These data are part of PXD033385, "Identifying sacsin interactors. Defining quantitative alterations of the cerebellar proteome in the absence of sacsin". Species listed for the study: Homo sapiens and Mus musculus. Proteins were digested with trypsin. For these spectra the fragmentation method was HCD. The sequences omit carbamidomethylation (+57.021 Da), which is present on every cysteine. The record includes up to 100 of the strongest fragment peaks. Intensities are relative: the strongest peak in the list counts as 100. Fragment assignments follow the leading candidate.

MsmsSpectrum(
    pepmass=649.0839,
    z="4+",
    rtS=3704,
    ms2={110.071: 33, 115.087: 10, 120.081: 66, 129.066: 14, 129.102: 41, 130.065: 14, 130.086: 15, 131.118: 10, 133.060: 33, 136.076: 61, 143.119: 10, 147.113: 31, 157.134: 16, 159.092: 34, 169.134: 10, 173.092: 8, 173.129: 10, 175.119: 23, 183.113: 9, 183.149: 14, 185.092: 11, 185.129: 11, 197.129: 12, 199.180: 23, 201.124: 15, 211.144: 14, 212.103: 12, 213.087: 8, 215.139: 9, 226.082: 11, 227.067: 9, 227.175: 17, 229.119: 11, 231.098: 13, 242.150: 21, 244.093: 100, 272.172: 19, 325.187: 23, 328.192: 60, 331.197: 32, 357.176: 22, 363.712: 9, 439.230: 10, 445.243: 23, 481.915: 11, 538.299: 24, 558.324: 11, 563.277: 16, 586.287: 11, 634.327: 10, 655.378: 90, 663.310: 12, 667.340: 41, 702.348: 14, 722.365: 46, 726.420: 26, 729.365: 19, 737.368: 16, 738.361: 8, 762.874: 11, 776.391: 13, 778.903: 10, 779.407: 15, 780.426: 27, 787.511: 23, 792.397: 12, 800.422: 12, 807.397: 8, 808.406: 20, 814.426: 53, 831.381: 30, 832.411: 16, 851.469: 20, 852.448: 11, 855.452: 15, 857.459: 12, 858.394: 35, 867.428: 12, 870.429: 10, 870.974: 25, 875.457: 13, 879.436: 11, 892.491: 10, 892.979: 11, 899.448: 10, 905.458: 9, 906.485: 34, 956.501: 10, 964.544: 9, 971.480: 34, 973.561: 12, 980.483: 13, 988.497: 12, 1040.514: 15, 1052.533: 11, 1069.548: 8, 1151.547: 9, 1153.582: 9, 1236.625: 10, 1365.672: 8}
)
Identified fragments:
- 147.113: y1
- 331.197: y3
- 445.243: y4
- 558.324: y5
- 655.378: y6
- 328.192: y6++
- 726.420: y7
- 363.712: y7++
- 855.452: y8
- 956.501: y9
- 244.093: b2
- 357.176: b3
- 586.287: b5
- 762.874: b13++
- 129.102: y1-H2O
- 130.086: y1-NH3
- 814.426: y15-NH3++
- 226.082: b2-H2O
- 227.067: b2-NH3
- 325.187: PLN internal
- 110.071: H immonium
- 120.081: F immonium
Proposed peptides:
1. DQLQTFSEEHPVLLTEAPLNPSK | confident, 99%
Modifications: none; Mass error: -0.3 ppm; Backbone bonds with an ion: 12 of 22